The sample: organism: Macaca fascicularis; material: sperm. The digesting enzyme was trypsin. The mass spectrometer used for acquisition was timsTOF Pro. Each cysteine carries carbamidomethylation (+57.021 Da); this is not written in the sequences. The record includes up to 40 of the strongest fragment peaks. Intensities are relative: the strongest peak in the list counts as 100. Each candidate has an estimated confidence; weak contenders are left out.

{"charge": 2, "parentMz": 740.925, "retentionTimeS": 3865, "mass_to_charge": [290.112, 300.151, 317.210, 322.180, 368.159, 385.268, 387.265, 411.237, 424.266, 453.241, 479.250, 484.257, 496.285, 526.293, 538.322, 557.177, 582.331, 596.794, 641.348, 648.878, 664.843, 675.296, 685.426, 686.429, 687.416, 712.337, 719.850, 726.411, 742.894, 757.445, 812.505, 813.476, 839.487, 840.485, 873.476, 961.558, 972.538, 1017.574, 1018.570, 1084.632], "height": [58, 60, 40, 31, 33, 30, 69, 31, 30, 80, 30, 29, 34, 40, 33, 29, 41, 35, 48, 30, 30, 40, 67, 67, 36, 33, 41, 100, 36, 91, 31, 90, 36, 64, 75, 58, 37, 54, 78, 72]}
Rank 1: WPLIVDAQLQGIK
Certainty: 90%
Mods: none | Chemical formula: C70H113N17O18 | Cleavages seen: 3 of 12 | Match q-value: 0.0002 | Measured neutral mass: 1479.835 Da
Fragment ions:
686.429 → y(6)
757.445 → y(7)
1018.570 → b(9)-H2O
1084.632 → y(10)